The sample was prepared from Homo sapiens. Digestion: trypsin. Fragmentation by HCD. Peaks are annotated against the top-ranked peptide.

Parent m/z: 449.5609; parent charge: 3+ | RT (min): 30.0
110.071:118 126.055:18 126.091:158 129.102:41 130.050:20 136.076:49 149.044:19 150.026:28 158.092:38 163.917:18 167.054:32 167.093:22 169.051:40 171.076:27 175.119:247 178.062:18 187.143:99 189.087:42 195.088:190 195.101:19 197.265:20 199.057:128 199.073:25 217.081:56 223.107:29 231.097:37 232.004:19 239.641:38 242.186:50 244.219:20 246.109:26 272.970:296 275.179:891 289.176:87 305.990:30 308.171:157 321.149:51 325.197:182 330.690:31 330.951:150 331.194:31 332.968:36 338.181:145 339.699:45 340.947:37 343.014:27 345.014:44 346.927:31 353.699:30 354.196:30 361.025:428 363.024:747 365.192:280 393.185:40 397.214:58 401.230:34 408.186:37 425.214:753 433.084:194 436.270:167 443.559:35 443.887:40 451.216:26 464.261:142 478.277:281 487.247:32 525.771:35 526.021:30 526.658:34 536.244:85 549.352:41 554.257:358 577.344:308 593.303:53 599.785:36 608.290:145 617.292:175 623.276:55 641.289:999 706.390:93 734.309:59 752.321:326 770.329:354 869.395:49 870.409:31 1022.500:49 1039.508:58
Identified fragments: 175.119: y1, 338.181: y2, 425.214: y3, 554.257: y4, 641.289: y5, 321.149: y5(2+), 770.329: y6, 869.395: y7, 1039.508: y8, 617.292: y10(2+), 308.171: b3, 478.277: b4, 239.641: b4(2+), 577.344: b5, 289.176: b5(2+), 706.390: b6, 353.699: b6(2+), 397.214: b7(2+), 158.092: y1-NH3, 408.186: y3-NH3, 536.244: y4-H2O, 623.276: y5-H2O, 752.321: y6-H2O, 608.290: y10-H2O(2+), 549.352: a5, 443.559: parent-H2O(3+), 443.887: parent-NH3(3+), 167.093: GH-CO internal, 189.087: ES-CO internal, 195.088: GH internal, 199.073: ES-H2O internal, 217.081: ES internal, 365.192: GHK(ac) internal, 464.261: GHK(ac)V internal, 110.071: imm H, 126.091: imm K(ac)-NH3, 136.076: imm Y
Best candidate: IGHK(ac)VESESYR
Confidence: low, 60%
Alternatives: (ac)-IGHKVESESYR (low, 40%)
Same sequence; the site is what is uncertain.